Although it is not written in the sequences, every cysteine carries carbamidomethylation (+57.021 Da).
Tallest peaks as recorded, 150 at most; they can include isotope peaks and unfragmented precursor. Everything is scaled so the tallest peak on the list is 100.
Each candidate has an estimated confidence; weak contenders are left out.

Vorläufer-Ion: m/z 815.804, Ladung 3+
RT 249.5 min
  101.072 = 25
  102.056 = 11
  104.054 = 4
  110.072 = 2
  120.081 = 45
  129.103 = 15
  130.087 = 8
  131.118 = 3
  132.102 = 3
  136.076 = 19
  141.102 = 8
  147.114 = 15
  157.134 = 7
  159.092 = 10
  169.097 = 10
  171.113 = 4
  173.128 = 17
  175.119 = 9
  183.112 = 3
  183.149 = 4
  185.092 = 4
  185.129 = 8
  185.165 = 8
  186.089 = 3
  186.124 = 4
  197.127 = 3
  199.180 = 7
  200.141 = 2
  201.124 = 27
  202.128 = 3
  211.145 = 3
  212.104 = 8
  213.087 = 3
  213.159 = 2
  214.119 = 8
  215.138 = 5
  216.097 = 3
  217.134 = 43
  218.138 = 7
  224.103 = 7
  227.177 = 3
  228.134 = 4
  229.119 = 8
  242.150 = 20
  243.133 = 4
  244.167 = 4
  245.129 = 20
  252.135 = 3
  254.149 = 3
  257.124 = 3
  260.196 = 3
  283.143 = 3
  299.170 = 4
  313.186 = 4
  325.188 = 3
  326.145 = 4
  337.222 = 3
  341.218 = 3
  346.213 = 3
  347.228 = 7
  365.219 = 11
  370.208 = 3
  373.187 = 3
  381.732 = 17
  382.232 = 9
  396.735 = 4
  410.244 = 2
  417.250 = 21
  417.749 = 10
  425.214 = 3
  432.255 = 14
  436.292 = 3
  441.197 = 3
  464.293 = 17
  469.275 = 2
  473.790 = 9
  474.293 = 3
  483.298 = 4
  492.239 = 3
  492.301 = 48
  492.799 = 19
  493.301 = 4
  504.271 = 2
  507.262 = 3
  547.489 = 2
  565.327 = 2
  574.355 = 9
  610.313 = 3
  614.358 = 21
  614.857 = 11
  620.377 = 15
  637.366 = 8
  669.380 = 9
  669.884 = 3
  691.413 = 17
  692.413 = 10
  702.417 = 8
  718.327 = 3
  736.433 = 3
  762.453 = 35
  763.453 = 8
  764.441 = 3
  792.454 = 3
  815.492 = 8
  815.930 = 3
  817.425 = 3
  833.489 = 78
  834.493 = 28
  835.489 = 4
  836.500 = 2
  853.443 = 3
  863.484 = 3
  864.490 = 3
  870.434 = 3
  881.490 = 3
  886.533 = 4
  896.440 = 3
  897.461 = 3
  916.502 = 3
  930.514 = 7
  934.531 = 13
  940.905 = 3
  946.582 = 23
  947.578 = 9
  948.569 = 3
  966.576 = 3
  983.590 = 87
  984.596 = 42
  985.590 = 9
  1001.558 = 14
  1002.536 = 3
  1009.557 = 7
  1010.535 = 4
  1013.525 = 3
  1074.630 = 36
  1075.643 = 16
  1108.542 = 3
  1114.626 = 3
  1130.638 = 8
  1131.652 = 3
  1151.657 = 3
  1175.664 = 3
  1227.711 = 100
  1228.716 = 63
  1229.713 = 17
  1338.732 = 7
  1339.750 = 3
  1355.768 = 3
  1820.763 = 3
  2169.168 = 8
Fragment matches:
ion	m/z
imm. Q	101.072
imm. F	120.081
y1-H2O+	129.103
y1-NH3+	130.087
y1+	147.114
a2+	214.119
b2-H2O+	224.103
int GVA	228.134
int VAA	242.150
int PPG	252.135
y2+	260.196
int GVAA	299.170
int ALQ	313.186
y3+	347.228
int PPGL	365.219
int QPF	373.187
int LQNI	469.275
y9-H2O++	483.298
y9++	492.301
y9++ 13C	492.799
y9++ 13C2	493.301
y5+	574.355
y11++	614.358
y11++ 13C	614.857
int PALQNI	637.366
y12-H2O++	669.380
y12-H2O++ 13C	669.884
y6+	702.417
y8+	886.533
y9+	983.590
y9+ 13C	984.596
y11+	1227.711
y11+ 13C	1228.716
y11+ 13C2	1229.713
y12-NH3+	1338.732
y12+	1355.768
b22-NH3+	2169.168
Likeliest peptide: (carb)-TPPGLVGVAAALQPFPALQNISLK
Probability correct: 90%
Chemical formula: C113H185N29O31 | Monoisotopic mass: 2444.3791 Da | Bond coverage: 9 of 23 | Neutral mass: 2444.390 Da | Residues the ladder does not order: T1-L12, P14-F15, A17-L18, N20-I21

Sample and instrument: Species: Homo sapiens. Conditions of this sample: material: cell line; strain: IGROV1. The protein sample was treated with trypsin for digestion. Precursor fragmentation: HCD.